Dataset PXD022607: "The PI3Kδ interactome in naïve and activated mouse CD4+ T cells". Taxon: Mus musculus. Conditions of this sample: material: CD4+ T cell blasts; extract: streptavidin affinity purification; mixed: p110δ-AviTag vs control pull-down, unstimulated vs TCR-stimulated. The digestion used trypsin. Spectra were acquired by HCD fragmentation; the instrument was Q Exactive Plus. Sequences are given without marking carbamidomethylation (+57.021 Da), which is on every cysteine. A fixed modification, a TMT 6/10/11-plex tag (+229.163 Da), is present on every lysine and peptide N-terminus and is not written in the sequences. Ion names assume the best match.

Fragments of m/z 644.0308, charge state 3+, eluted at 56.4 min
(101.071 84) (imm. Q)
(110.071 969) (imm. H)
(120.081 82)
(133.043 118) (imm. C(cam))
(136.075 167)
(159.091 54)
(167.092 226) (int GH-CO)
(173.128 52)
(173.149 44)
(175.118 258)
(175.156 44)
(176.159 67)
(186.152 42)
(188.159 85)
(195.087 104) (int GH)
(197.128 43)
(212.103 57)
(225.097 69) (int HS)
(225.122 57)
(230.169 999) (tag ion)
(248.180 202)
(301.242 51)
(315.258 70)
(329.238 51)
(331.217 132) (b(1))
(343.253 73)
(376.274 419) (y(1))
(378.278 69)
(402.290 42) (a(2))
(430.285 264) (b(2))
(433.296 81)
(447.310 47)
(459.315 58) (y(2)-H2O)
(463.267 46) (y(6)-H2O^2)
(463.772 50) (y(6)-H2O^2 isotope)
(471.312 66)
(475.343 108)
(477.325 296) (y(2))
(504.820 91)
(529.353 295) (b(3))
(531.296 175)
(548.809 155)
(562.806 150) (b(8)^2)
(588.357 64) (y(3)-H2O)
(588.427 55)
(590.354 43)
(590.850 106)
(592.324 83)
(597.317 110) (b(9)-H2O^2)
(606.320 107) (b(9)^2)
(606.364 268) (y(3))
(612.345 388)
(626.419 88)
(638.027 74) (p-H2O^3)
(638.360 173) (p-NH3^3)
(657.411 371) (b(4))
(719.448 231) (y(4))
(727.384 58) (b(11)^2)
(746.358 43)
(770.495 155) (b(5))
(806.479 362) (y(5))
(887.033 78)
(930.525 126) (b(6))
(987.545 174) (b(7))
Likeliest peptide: TVVQLCGHSLETK (high)
PTMs: only the fixed ones
Calculated mass: 1929.0759 Da
Precursor mass error: -2.8 ppm
Intensity explained: 68%
Bond coverage: 12 of 12
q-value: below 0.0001
Source protein: E3 ubiquitin-protein ligase UBR1 (Ubr1, O70481)
Organism: Mus musculus
Order not shown by the fragments: none